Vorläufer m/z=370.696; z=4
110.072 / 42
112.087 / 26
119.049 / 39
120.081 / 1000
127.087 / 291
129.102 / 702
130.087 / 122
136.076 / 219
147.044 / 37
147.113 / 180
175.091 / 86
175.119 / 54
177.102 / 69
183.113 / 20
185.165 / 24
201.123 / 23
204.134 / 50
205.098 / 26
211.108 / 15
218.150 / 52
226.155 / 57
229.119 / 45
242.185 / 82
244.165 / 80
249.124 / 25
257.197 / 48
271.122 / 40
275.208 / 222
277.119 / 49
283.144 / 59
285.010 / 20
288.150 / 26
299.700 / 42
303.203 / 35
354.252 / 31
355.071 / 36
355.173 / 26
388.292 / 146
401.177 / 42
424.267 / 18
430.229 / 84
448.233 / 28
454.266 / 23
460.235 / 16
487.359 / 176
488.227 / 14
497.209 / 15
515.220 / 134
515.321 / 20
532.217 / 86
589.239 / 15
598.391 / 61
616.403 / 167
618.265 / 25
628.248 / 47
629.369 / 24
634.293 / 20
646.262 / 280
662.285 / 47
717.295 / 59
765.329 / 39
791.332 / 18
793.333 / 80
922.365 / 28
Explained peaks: F immonium 120.081, y1-H2O 129.102, y2 275.208, y1 147.113, y4 487.359, y5 616.403, y3 388.292, y1-NH3 130.087, a2 175.091, internal MRED 532.217, internal IK 242.185, internal GF-CO 177.102, y5-H2O 598.391, b7 717.295, internal FE 277.119, y2-H2O 257.197, internal EV 229.119, y5-H2O 2+ 299.700, internal RED 401.177, internal GF 205.098, R-NH3 immonium 112.087, internal MR 288.150, internal FE-CO 249.124, internal EV-CO 201.123, a4 460.235, internal EV-H2O 211.108, b9 2+ 497.209, b4 488.227
Putative peptide: AMREDGGFEVIKK
Certainty: 0.99
Chemical formula: C64H106N18O20S
Calculated mass: 1478.7551 Da
Intensity explained: 62%
Protein: Glutamine synthetase (LOC100842712, I1J2T4)
Organism: Brachypodium distachyon
Order not shown by the fragments: A1-E4, D5-G7

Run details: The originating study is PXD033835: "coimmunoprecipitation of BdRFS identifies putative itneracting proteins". The specimen is from Brachypodium distachyon. The study looks for proteins that interact with the Brachypodium distachyon Regulator of Stress and Flowering protein (BdRFS) in healthy leaf tissue. An N-terminally His-SUMO-tagged BdRFS, truncated by its first 45 residues to make it soluble, was used as bait for co-immunoprecipitation, and the eluted proteins were identified by LC-MS/MS. Protease: trypsin. The instrument in this experiment was Q Exactive HF. Fragment peaks have been charge-reduced to 1+ wherever their charge could be determined.